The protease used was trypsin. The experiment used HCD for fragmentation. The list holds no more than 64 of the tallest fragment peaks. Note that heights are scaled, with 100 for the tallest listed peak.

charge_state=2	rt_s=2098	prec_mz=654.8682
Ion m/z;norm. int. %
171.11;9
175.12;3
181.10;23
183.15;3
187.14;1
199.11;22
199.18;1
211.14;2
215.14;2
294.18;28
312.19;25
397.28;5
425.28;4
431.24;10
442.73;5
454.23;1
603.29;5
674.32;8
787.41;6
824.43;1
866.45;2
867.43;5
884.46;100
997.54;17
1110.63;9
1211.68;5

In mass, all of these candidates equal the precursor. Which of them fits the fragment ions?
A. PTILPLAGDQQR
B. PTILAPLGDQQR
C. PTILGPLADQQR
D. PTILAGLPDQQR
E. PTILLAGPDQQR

PTILPLAGDQQR, option A. Matched b and y ion counts: 13 for A, 11 for B, 10 for C, 10 for D and 10 for E.

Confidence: 99%
Ion assignments: 884.46 is y8, 294.18 is b3-H2O, 312.19 is b3, 181.10 is b2-H2O, 199.11 is b2, 997.54 is y9, 431.24 is y3, 1110.63 is y10, 171.11 is a2, 674.32 is y6, 787.41 is y7, 603.29 is y5, 397.28 is a4, 442.73 is y8^2+, 1211.68 is y11, 867.43 is y8-NH3, 425.28 is b4, 175.12 is y1, 183.15 is int(LP-CO), 211.14 is int(LP), 215.14 is int(TI), 866.45 is y8-H2O, 187.14 is int(TI-CO), 454.23 is int(PLAGD)